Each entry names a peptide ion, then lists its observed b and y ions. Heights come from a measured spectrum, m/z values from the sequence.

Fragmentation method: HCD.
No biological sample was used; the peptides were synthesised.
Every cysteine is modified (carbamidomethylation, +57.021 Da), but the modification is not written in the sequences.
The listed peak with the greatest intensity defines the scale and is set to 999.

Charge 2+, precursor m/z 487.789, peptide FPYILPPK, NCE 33
mz:341.218 ab:999 (y3)
mz:414.255 ab:350 (y7²⁺)
mz:730.450 ab:260 (y6)
mz:244.166 ab:200 (y2)
mz:454.302 ab:160 (y4)
mz:567.386 ab:120 (y5)
mz:245.128 ab:100 (b2)
mz:827.503 ab:100 (y7)
mz:634.360 ab:70 (b5)
mz:147.113 ab:50 (y1)
mz:408.192 ab:50 (b3)
mz:521.276 ab:40 (b4)

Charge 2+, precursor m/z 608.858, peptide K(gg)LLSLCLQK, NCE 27
mz:861.486 ab:999 (y7)
mz:748.402 ab:509 (y6)
mz:469.313 ab:300 (b3)
mz:356.229 ab:290 (b2)
mz:974.570 ab:170 (y8)
mz:548.286 ab:140 (y4)
mz:661.370 ab:110 (y5)
mz:147.113 ab:90 (y1)
mz:275.171 ab:80 (y2)
mz:1070.603 ab:80 (b8)
mz:669.429 ab:70 (b5)
mz:942.544 ab:70 (b7)
mz:388.255 ab:60 (y3)
mz:556.345 ab:60 (b4)
mz:829.460 ab:60 (b6)

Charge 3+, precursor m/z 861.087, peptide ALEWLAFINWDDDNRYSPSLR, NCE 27
mz:984.964 ab:999 (y16²⁺)
mz:949.445 ab:563 (y15²⁺)
mz:1041.506 ab:468 (y17²⁺)
mz:875.911 ab:319 (y14²⁺)
mz:819.369 ab:308 (y13²⁺)
mz:1134.545 ab:255 (y18²⁺)
mz:185.128 ab:181 (b2)
mz:314.171 ab:159 (b3)
mz:500.250 ab:149 (b4)
mz:1199.067 ab:128 (y19²⁺)
mz:613.334 ab:85 (b5)
mz:496.767 ab:74 (y8²⁺)
mz:762.347 ab:74 (y12²⁺)
mz:611.794 ab:64 (y10²⁺)
mz:554.281 ab:42 (y9²⁺)
mz:669.308 ab:42 (y11²⁺)
mz:684.372 ab:42 (b6)
mz:175.119 ab:32 (y1)
mz:831.440 ab:32 (b7)
mz:992.527 ab:32 (y8)
mz:472.288 ab:11 (y4)
mz:1107.554 ab:11 (y9)

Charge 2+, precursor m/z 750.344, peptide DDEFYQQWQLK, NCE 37
mz:231.061 ab:999 (b2)
mz:360.104 ab:699 (b3)
mz:574.335 ab:290 (y4)
mz:260.197 ab:250 (y2)
mz:147.113 ab:210 (y1)
mz:388.255 ab:160 (y3)
mz:993.515 ab:140 (y7)
mz:702.393 ab:110 (y5)
mz:830.452 ab:110 (y6)
mz:507.172 ab:80 (b4)
mz:1140.584 ab:40 (y8)
mz:670.235 ab:20 (b5)